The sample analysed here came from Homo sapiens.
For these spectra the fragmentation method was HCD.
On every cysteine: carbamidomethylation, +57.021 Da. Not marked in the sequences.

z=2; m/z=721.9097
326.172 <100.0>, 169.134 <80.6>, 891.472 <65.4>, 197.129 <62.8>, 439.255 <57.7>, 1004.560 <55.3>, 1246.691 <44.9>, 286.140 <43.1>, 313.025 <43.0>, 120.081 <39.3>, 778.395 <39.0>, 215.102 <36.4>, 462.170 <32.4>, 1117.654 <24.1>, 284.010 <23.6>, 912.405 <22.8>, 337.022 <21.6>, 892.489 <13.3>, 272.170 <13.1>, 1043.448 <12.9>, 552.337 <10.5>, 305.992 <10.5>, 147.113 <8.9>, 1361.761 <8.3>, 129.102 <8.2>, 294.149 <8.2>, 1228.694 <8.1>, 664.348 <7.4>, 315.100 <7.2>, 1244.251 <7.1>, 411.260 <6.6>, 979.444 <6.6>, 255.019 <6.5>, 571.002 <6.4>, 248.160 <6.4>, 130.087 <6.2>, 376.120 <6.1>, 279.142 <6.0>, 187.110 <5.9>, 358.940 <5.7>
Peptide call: PVEIILNTSDLTK
Estimated confidence: high, 99%
Modifications: none; Calculated monoisotopic mass: 1441.8028 Da; Precursor mass error: +1.4 ppm; Explained intensity: 61%; From protein: Sentrin-specific protease 6 (SENP6, Q9GZR1); Taxon: Homo sapiens
Matched peaks:
- y1, 147.11
- y2, 248.16
- y6, 664.35
- y7, 778.40
- y8, 891.47
- y9, 1004.56
- y10, 1117.65
- y11, 1246.69
- b2, 197.13
- b3, 326.17
- b4, 439.26
- b5, 552.34
- y1-H2O, 129.10
- y1-NH3, 130.09
- y11-H2O, 1228.69
- a2, 169.13
- a4, 411.26